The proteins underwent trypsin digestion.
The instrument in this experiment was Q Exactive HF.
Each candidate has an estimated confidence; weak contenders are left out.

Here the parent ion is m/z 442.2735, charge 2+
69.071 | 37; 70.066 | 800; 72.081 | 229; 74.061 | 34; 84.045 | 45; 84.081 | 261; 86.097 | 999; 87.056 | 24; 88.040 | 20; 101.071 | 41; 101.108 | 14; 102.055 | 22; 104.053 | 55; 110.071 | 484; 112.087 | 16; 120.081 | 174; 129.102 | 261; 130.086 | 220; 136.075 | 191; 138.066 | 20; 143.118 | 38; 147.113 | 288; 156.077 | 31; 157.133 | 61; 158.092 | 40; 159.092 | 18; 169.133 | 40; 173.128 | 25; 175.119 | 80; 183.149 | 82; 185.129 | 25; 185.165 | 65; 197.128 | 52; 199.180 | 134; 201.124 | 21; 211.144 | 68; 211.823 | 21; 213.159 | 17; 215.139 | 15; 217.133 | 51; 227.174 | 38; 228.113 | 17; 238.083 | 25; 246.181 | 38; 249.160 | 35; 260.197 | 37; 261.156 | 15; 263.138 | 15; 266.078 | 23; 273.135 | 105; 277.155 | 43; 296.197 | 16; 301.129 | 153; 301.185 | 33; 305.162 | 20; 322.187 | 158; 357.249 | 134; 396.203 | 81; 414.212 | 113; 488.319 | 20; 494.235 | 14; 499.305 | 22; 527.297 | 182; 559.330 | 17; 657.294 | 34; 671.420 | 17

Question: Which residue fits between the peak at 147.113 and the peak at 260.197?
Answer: Gap: 113.084 | Match: leucine or isoleucine (L/I) | Residue mass: 113.084

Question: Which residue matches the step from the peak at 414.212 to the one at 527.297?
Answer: The step is 113.085; leucine or isoleucine (L/I) has residue mass 113.084 and matches it.

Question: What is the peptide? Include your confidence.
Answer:
- HYLLPLK 90%

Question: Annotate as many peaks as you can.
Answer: 70.066 immonium P, 84.081 immonium K-NH3, 86.097 immonium L/I, 101.108 immonium K, 110.071 immonium H, 129.102 y1-H2O, 130.086 y1-NH3, 136.075 immonium Y, 147.113 y1, 183.149 int LP-CO, 199.180 int LL-CO, 211.144 int LP, 227.174 int LL, 249.160 int YL-CO, 260.197 y2, 273.135 a2, 277.155 int YL, 301.129 b2, 357.249 y3, 396.203 b3-H2O, 414.212 b3, 499.305 a4, 527.297 b4

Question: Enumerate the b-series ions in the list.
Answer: b2, b3 and b4.

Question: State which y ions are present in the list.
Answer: y1, y2 and y3.

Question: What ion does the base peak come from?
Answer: m/z 86.097 represents immonium L/I, namely the immonium ion of leucine or isoleucine.

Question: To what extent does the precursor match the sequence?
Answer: m/z calculated: 442.2736. Resulting error: -0.3 ppm.